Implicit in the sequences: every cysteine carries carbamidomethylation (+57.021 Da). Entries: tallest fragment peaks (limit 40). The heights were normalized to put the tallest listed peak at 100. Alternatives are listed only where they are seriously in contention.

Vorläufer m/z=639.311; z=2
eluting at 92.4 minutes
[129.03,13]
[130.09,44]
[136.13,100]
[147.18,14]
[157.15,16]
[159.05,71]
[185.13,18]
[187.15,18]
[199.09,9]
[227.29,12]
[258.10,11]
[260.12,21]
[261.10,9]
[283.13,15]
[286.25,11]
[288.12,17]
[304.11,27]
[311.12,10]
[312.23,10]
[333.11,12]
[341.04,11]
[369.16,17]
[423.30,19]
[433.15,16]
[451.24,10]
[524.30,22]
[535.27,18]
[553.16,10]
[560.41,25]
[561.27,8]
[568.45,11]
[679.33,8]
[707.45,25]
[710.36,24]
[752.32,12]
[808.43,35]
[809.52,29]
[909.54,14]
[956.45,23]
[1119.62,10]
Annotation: 147.18: y1; 159.05: imm W; 369.16: b3; 560.41: y5; 561.27: y5 isotope; 707.45: y6; 808.43: y7; 909.54: y8
Peptide matches:
- (-17.03)-QAWTTFANVEK - secure, 99%
Modifications: cyclisation to pyroglutamate on the N-terminus
Chemical formula: C59H84N14O18
Protein's organism: Mycolicibacterium smegmatis
Order not fixed by the main ion series: Q1-W3, A7-E10

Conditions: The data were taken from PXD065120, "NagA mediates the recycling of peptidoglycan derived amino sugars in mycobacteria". The material is from Mycolicibacterium smegmatis. Sample details: material: whole cells; medium: Middlebrook 7H9; time: mid-exponential phase (OD600 0.8); genotype: nagA deletion mutant. Enzyme used for proteolysis: trypsin. Acquisition instrument: Orbitrap Fusion. Low-resolution MS/MS; allow 0.5 m/z on fragment masses.